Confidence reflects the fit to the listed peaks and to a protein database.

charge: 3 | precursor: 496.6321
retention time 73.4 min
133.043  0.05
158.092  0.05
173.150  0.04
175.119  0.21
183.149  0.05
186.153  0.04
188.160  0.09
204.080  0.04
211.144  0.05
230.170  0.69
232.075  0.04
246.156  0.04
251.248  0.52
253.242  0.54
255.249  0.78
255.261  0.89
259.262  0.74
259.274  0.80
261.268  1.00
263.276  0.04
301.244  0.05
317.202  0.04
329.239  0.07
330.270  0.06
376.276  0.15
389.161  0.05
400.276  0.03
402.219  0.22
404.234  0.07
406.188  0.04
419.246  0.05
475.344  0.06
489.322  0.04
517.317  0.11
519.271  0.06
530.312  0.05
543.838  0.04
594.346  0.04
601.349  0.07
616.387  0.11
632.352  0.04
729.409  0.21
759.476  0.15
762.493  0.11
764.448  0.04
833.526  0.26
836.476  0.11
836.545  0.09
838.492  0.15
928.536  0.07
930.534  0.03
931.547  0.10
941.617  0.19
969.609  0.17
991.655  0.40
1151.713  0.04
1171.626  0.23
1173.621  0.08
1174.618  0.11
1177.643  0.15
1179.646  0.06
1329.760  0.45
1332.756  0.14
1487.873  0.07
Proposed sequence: [TMT6plex]-GDK[TMT6plex]PIIC[Carbamidomethyl]AR
Assignment confidence: 90%
Mods: a TMT 6/10/11-plex tag on the N-terminus, a TMT 6/10/11-plex tag on K3 and carbamidomethylation on C7; Formula: C59[13C]8H116N16[15N]2O17S; Calculated monoisotopic mass: 1486.8696 Da; Precursor mass error: +3.3 ppm; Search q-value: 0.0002; Species: Mytilus galloprovincialis; Precursor neutral mass: 1486.874 Da; Order not shown by the fragments: none
Identified fragments:
  175.119 y1
  246.156 y2
  406.188 y3
  519.271 y4
  632.352 y5
  729.409 y6
  543.838 y7++
  601.349 y8++
  402.219 b2
  759.476 b3
  969.609 b5
  158.092 y1-NH3
  389.161 y3-NH3
  941.617 a5
  1487.873 parent
  133.043 imm(C(cam))
  230.170 tag ion

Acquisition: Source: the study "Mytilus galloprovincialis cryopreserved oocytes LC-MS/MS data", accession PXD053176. The sample was sourced from Mytilus galloprovincialis. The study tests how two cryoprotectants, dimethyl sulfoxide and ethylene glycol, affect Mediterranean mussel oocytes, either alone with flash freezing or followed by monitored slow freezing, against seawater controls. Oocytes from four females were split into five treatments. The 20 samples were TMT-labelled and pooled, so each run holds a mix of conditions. The sample was digested using trypsin. The instrument was LTQ Orbitrap Elite.